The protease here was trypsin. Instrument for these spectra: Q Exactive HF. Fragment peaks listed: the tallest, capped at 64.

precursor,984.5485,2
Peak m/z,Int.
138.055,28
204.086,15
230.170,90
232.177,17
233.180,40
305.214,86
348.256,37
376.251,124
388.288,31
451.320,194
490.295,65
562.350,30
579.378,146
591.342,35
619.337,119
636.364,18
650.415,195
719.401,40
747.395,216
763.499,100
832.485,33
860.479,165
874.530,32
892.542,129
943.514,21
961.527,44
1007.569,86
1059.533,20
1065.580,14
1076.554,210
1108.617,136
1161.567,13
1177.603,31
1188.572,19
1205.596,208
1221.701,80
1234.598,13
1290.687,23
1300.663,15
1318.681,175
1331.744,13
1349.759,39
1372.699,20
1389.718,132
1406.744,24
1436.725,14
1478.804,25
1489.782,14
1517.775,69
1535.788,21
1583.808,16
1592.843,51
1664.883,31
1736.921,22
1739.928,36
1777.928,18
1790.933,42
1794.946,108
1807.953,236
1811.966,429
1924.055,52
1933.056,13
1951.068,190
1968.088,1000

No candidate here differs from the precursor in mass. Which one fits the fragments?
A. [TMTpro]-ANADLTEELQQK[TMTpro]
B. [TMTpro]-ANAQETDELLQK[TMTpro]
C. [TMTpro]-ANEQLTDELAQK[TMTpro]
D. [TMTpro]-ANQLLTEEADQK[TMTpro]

Candidate C.

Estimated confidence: 0.99
Peaks accounted for: 451.320 [y1 +K[TMTpro]], 579.378 [y2 +Q], 650.415 [y3 +A], 763.499 [y4 +L], 892.542 [y5 +E], 1007.569 [y6 +D], 1108.617 [y7 +T], 1221.701 [y8 +L], 1349.759 [y9 +Q], 1478.804 [y10 +E], 1592.843 [y11 +N], 376.251 [b1 +[TMTpro]-A], 490.295 [b2 +N], 619.337 [b3 +E], 747.395 [b4 +Q], 860.479 [b5 +L], 961.527 [b6 +T], 1076.554 [b7 +D], 1205.596 [b8 +E], 1318.681 [b9 +L], 1389.718 [b10 +A], 1517.775 [b11 +Q], 562.350 [y2-NH3], 874.530 [y5-H2O], 1331.744 [y9-H2O], 943.514 [b6-H2O], 1059.533 [b7-NH3], 1188.572 [b8-NH3], 1300.663 [b9-H2O], 1372.699 [b10-NH3], 348.256 [a1], 591.342 [a3], 719.401 [a4], 832.485 [a5], 1177.603 [a8], 1290.687 [a9], 1489.782 [a11], 1968.088 [precursor], 305.214 [tag ion]